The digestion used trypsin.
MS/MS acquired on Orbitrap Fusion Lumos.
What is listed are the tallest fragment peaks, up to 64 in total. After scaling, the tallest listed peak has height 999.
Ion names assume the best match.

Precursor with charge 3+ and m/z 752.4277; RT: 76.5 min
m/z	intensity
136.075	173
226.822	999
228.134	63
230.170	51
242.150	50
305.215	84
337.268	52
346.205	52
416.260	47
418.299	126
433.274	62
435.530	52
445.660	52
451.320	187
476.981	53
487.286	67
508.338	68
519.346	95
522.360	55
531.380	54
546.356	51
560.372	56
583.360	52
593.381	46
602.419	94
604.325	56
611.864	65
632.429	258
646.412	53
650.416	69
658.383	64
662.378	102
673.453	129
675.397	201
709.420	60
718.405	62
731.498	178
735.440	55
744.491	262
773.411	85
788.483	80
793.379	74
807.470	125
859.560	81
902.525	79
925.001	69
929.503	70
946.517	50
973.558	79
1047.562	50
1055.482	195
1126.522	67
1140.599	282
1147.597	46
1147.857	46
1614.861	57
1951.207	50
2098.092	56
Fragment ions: 416.260: y4, 658.383: y6, 773.411: y7, 929.503: y9, 1140.599: y11, 519.346: b2, 632.429: b3, 731.498: b4, 859.560: b5, 305.215: cleaved tag
Match: (+304.21)-TLLVQQQPNGVDLEGLAR (prob. 98%)
Chemical formula: C92[13C]7H168N26[15N]2O31; Calculated mass: 2254.2606 Da; Explained intensity: 21%; Cleavages seen: 9 of 17; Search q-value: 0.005; Residues whose order the peaks leave open: T1-L2, P8-N9, G10-V11, L13-E14, G15-R18